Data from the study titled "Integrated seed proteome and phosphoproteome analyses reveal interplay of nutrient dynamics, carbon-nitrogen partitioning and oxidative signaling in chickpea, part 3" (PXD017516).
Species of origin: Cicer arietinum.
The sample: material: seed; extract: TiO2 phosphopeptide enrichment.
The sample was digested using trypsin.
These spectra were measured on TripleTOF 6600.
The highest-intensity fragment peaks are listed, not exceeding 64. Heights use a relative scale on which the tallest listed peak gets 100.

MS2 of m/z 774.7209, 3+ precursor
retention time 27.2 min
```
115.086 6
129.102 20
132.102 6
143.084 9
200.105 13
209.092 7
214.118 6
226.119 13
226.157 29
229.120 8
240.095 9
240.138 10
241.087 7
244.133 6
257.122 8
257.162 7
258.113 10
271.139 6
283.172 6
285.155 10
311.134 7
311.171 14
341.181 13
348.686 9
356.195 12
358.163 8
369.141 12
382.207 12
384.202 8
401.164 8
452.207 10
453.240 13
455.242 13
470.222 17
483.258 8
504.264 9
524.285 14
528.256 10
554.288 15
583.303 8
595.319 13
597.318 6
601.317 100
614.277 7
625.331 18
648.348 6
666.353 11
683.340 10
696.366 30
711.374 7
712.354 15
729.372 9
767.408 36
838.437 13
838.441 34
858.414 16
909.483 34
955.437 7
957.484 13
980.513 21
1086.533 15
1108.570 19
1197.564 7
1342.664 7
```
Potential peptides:
* DKPAAAAAAAAAQQEVEQPKDEL, 0.99
Modifications: none
Chemical formula: C98H160N28O37
Theoretical neutral mass: 2321.1499 Da
Precursor error: -3.9 ppm
Bonds covered: 18 of 22
From protein: Protein disulfide-isomerase (LOC101512854, A0A1S2YBR2)
Residues: 517-539
Organism: Cicer arietinum
What each peak is: y5 = 601.317 | b9 = 767.408 | b10 = 838.441 | b11 = 909.483 | b8 = 696.366 | b12 = 980.513 | b13 = 1108.570 | b7 = 625.331 | int(PKDE) = 470.222 | y7 = 858.414 | y9 = 1086.533 | y6-NH3 = 712.354 | b6 = 554.288 | int(PAAA) = 311.171 | y8 = 957.484 | b3 = 341.181 | b2-H2O = 226.119 | b11 2+ = 455.242 | int(PAAAA) = 382.207 | b15 2+ = 683.340 | int(AAAA) = 285.155 | y6 = 729.372 | y4 = 504.264 | b8 2+ = 348.686 | b9 2+ = 384.202 | int(QQ) = 257.122 | int(EV) = 229.120 | y3-H2O = 358.163 | b5 = 483.258 | y5-H2O = 583.303 | y6-H2O = 711.374 | y11 = 1342.664 | y10-NH3 = 1197.564 | y1 = 132.102 | int(AAA) = 214.118 | b2 = 244.133 | int(AAQ) = 271.139